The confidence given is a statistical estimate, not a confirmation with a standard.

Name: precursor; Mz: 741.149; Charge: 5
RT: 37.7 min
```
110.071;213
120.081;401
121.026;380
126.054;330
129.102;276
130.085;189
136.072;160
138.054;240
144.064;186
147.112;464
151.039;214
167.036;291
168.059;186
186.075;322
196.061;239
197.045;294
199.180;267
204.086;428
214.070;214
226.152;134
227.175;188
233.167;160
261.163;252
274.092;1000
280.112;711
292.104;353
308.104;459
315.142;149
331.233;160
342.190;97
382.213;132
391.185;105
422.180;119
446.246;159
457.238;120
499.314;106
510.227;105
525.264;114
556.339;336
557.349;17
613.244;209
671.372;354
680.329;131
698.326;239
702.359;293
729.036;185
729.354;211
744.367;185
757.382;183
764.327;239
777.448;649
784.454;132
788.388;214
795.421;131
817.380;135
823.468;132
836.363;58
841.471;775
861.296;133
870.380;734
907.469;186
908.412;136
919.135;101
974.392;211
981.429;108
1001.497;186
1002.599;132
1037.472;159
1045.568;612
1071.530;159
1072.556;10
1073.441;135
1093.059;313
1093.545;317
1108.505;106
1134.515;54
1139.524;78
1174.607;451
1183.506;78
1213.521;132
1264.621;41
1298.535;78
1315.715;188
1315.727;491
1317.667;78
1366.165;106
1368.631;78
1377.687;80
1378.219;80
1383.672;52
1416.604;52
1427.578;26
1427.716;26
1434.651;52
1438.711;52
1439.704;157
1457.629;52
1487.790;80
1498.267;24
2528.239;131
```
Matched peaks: none made
Proposed peptide: not identified
Precursor neutral mass: 3700.709 Da

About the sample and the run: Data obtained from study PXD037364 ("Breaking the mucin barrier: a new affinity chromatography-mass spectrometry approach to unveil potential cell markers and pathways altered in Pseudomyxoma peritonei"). The study covers Homo sapiens and Trypanosoma cruzi cruzi. Enzyme: trypsin. Spectra were acquired on TripleTOF 6600.